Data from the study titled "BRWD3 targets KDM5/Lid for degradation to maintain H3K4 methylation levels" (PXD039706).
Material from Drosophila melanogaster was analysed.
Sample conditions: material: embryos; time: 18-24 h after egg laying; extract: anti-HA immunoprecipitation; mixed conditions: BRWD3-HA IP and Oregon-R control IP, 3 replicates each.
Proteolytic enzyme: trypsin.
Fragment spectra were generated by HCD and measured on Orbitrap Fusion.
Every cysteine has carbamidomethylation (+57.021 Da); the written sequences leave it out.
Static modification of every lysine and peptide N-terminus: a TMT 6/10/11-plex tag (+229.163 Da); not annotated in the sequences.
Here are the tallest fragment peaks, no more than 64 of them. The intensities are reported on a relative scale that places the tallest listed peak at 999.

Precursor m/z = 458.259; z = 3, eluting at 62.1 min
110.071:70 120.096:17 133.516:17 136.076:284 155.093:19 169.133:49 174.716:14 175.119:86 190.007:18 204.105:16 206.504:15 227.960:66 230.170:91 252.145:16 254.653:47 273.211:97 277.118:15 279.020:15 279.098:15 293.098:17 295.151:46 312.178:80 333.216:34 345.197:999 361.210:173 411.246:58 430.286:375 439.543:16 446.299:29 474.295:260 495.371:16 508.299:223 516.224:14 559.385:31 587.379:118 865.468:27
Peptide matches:
1. MLIYDPVHR 99%
PTMs: only the fixed ones; Intensity explained: 48%; Cleavages seen: 7 of 8; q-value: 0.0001; Source protein: Cyclin-dependent kinase 1 (Cdk1, P23572); Precursor neutral mass: 1371.755 Da
Annotated peaks: 175.119: y1, 312.178: y2, 411.246: y3, 508.299: y4, 254.653: y4^2, 361.210: b1, 474.295: b2, 587.379: b3, 865.468: b5, 295.151: y2-NH3, 333.216: a1, 446.299: a2, 559.385: a3, 279.098: internal YD, 110.071: immonium H, 136.076: immonium Y, 230.170: cleaved tag